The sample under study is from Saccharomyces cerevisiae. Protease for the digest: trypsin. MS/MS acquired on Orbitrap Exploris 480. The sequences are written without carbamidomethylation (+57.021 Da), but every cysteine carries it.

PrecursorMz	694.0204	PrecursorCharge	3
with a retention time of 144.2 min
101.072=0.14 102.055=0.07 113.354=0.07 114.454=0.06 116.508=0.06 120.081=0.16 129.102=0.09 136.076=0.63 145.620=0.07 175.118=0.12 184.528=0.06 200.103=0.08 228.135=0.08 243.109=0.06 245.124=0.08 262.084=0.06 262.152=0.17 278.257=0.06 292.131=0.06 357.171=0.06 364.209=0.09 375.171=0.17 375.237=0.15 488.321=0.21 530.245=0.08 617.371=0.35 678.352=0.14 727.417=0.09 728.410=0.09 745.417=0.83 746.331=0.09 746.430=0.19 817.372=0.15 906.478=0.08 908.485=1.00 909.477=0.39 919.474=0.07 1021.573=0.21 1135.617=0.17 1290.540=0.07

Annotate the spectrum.
908.485 y7; 745.417 y6; 136.076 imm Y; 617.371 y5; 488.321 y4; 1021.573 y8; 262.152 y2; 375.171 b3; 1135.617 y9; 375.237 y3; 817.372 b7; 101.072 imm Q; 175.118 y1; 364.209 y6-H2O++; 727.417 y6-H2O; 200.103 internal-AQ; 228.135 b2; 245.124 y2-NH3; 102.055 imm E; 262.084 internal-NM(+15.99); 292.131 internal-YQ; 243.109 internal-QN

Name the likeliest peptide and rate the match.
LNM(+15.99)LEEAQNLYQELLSR (confident)

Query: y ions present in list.
y1, y2, y3, y4, y5, y6, y7, y8 and y9.

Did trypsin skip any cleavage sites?
Count: 0.

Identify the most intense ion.
The ion observed at m/z 908.485 is y7. It represents the last 7 residues (YQELLSR), charge 1+.